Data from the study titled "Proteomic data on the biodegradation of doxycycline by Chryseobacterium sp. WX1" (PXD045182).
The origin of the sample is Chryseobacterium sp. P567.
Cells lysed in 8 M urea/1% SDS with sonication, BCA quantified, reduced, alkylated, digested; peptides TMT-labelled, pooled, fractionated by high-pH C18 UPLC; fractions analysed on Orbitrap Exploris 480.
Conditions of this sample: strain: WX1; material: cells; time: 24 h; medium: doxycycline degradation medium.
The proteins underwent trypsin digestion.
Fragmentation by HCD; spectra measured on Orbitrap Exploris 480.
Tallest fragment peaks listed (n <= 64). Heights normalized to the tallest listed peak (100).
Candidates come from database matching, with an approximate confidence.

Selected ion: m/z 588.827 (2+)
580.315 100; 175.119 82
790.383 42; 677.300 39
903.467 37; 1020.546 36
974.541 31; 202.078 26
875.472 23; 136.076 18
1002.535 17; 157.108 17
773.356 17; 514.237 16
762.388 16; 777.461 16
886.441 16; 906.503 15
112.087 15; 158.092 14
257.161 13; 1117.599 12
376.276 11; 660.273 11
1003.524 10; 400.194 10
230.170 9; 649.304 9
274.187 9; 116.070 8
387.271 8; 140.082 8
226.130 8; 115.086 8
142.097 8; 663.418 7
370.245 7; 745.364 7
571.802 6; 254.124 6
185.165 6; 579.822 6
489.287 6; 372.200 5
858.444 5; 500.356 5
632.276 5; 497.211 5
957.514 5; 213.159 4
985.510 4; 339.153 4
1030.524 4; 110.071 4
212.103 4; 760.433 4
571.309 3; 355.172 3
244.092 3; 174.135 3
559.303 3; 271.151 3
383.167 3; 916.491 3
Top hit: RNENYLLVR (prob. 0.99)
Chemical formula: C51H85N17O15
Calculated mass: 1175.6411 Da
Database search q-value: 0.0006
Residues whose order the peaks leave open: none
Fragment assignments:
* 112.09 = R-NH3 immonium
* 136.08 = Y immonium
* 157.11 = y1-H2O
* 158.09 = y1-NH3
* 175.12 = y1
* 185.17 = int LV-CO
* 213.16 = int LV
* 244.09 = int NE
* 254.12 = b2-NH3
* 257.16 = y2-NH3
* 271.15 = b2
* 274.19 = y2
* 339.15 = b5++
* 370.25 = y3-NH3
* 372.20 = a3
* 383.17 = b3-NH3
* 387.27 = y3
* 400.19 = b3
* 497.21 = b4-NH3
* 500.36 = y4
* 514.24 = b4
* 579.82 = parent-H2O++
* 580.32 = parent-NH3++
* 649.30 = a5
* 660.27 = b5-NH3
* 663.42 = y5
* 677.30 = b5
* 760.43 = y6-NH3
* 762.39 = a6
* 773.36 = b6-NH3
* 777.46 = y6
* 790.38 = b6
* 875.47 = a7
* 886.44 = b7-NH3
* 903.47 = b7
* 906.50 = y7
* 974.54 = a8
* 985.51 = b8-NH3
* 1002.54 = b8
* 1003.52 = y8-NH3
* 1020.55 = y8